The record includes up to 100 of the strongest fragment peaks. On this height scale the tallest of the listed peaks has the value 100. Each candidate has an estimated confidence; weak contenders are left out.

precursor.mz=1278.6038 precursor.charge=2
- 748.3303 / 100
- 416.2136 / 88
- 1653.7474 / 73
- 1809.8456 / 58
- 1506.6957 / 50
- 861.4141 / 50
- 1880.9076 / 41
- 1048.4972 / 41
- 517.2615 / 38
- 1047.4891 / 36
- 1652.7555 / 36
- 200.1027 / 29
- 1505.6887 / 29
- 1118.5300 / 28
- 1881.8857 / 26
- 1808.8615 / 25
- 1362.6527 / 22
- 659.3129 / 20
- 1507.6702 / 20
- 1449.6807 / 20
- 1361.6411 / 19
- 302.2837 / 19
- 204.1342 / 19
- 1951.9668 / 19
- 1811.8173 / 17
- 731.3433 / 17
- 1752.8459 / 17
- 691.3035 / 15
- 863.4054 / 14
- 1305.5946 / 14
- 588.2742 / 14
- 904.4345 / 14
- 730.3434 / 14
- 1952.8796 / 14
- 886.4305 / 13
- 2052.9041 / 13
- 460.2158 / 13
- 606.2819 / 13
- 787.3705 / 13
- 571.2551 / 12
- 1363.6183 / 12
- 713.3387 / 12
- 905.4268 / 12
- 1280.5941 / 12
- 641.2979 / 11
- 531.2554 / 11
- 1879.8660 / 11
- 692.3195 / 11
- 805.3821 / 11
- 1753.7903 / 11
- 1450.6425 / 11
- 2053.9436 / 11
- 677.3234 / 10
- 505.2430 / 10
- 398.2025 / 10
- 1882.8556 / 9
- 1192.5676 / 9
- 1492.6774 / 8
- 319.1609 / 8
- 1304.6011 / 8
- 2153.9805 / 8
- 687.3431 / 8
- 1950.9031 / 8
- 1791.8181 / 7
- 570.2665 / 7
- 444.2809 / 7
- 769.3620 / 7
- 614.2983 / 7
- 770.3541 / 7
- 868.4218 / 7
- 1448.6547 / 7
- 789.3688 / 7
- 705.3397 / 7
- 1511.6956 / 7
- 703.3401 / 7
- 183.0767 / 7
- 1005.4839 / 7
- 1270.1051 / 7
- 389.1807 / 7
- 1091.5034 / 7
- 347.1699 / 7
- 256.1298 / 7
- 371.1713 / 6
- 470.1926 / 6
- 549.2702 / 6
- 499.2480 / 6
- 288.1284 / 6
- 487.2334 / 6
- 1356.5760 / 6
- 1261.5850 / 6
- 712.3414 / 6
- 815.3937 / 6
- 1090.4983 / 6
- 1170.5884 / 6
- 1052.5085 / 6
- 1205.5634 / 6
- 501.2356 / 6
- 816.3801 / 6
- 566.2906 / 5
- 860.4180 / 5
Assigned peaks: y2 = 204.1342; y3 = 319.1609; y4 = 416.2136; y5 = 517.2615; y6 = 691.3035; y7 = 748.3303; y8 = 861.4141; y9 = 1047.4891; y10 = 1118.5300; y11 = 1304.6011; y12 = 1361.6411; y13 = 1448.6547; y14 = 1505.6887; y15 = 1652.7555; y18 = 1879.8660; y19 = 1950.9031; b2 = 200.1027; b3 = 347.1699; b5 = 505.2430; b6 = 606.2819; b7 = 677.3234; b9 = 805.3821; b10 = 904.4345; b18 = 1808.8615; y4-H2O = 398.2025; y5-H2O = 499.2480; b2-NH3 = 183.0767; b5-H2O = 487.2334; b6-H2O = 588.2742; b7-H2O = 659.3129; b8-H2O = 730.3434; b8-NH3 = 731.3433; b9-H2O = 787.3705; b10-H2O = 886.4305; b12-NH3 = 1091.5034; b16-NH3 = 1492.6774; b18-NH3 = 1791.8181; prec-NH3++ = 1270.1051; y9 isotope = 1048.4972; y12 isotope = 1362.6527; y14 isotope = 1506.6957
Top hit: AQFGTTAAGVFGSGWAWLGC(+71.04)TPDGK, strong
PTMs: propionamide on C20; Elemental formula: C116H166N30O34S; Precursor error: +1.1 ppm; Backbone bonds with an ion: 20 of 24; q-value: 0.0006; Protein match: Superoxide dismutase [Fe] (MSD, D7G8P0); Residues: 199-223; Order not fixed by the main ion series: A1-Q2, G4-T5, A8-G9, G24-K25

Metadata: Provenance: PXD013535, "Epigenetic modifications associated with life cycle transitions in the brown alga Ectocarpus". The sample derives from Ectocarpus siliculosus. Experimental condition: strain: Ec32; material: histones from isolated nuclei; extract: acid-extracted histones, SDS-PAGE gel band, protease digest. The digest was prepared with trypsin. Fragmentation by HCD; spectra measured on Q Exactive HF-X.